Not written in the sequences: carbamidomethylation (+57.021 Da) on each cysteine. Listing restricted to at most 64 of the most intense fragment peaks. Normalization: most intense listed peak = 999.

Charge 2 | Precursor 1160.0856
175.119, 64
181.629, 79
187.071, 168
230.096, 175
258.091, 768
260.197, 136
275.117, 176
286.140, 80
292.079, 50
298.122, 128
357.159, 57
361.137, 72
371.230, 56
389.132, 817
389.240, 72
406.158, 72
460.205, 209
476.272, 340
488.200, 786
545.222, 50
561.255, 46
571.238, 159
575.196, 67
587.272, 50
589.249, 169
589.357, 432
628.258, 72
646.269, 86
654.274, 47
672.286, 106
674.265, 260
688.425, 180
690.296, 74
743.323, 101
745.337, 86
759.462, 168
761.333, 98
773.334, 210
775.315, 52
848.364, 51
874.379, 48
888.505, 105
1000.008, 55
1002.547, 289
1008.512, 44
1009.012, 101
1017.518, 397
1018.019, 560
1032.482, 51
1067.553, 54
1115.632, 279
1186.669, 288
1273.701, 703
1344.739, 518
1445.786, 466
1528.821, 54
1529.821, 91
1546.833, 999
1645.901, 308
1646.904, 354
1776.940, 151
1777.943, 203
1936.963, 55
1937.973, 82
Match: GEVPCMVTTASALNEAVLSELK
How sure: confident, 99%
Modifications: only the fixed ones
Chemical formula: C98H167N25O35S2
Precursor mass error: +3.0 ppm
Cleavages seen: 19 of 21
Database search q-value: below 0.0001
Precursor neutral mass: 2318.157 Da
Residues whose order the peaks leave open: G1-E2, L21-K22
Peak assignments:
b2	187.07
internal PC-CO	230.10
internal PC	258.09
y2	260.20
b3	286.14
internal CM	292.08
internal VPC	357.16
y3-H2O	371.23
internal PCM	389.13
y3	389.24
y4	476.27
internal VPCM	488.20
internal PCMVT	589.25
y5	589.36
a6	646.27
b6	674.27
y6	688.43
internal PCMVTT	690.30
a7	745.34
y7	759.46
b7	773.33
b8	874.38
y8	888.51
y9	1002.55
y19-H2O²⁺	1008.51
y19-NH3²⁺	1009.01
y19²⁺	1017.52
y19²⁺ M+1	1018.02
y10	1115.63
y11	1186.67
y12	1273.70
y13	1344.74
y14	1445.79
y15-H2O	1528.82
y15-NH3	1529.82
y15	1546.83
y16	1645.90
y16 M+1	1646.90
y17	1776.94
y17 M+1	1777.94
y18	1936.96
y18 M+1	1937.97

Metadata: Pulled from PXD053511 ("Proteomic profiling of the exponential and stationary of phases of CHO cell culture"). Sample origin: Cricetulus griseus. Sample details: strain: CHO-K1GS (non-antibody producing); material: cell pellet; medium: CD FortiCHO with 4 mM L-glutamine; treatment: cycloheximide before harvest; dose: 100 µg/ml for 5 min; time: 96 h (exponential phase). Enzyme: trypsin. For these measurements the instrument was Orbitrap Eclipse and fragmentation was done by HCD.